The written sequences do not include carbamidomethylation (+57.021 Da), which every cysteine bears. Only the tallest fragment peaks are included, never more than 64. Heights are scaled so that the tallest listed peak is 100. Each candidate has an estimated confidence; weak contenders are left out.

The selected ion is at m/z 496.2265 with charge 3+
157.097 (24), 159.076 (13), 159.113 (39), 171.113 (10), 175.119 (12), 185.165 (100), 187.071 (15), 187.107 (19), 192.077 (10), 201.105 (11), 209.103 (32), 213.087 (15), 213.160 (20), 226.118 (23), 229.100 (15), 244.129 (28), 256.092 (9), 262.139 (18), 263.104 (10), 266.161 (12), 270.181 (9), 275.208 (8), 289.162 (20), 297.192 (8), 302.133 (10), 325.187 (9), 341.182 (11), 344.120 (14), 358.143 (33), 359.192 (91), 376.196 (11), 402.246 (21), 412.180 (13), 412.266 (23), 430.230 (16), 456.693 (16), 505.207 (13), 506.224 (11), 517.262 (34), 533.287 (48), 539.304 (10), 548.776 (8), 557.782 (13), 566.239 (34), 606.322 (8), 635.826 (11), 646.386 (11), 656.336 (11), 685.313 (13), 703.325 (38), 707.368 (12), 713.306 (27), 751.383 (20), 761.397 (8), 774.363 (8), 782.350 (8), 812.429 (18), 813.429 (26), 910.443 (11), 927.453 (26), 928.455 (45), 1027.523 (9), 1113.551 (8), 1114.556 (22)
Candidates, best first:
- AHPMEFAGESAPDK 99%
Formula: C64H95N17O22S
Theoretical neutral mass: 1485.6558 Da
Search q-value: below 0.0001
Source protein: Metallopeptidase, family M24 (SPO2857, Q5LPJ1)
Position in protein: 167-180
Protein's organism: Ruegeria pomeroyi
Observed mass: 1485.658 Da
Interpreted peaks:
mz,ion
209.103,b2+
244.129,y2-H2O+
262.139,y2+
341.182,y3-H2O+
358.143,int PME
359.192,y3+
412.180,b8-H2O++
430.230,y4+
517.262,y5+
566.239,b5+
685.313,y7-H2O+
703.325,y7+
713.306,b6+
774.363,y8+

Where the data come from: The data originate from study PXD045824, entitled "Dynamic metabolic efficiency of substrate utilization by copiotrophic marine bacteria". The study's record names Alteromonas macleodii and Ruegeria pomeroyi DSS-3. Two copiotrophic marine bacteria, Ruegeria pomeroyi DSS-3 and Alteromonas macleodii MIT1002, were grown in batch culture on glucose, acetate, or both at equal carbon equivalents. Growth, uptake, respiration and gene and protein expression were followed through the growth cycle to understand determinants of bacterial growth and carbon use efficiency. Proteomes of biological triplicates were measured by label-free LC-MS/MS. Protease: trypsin. The spectra were recorded on Orbitrap Fusion.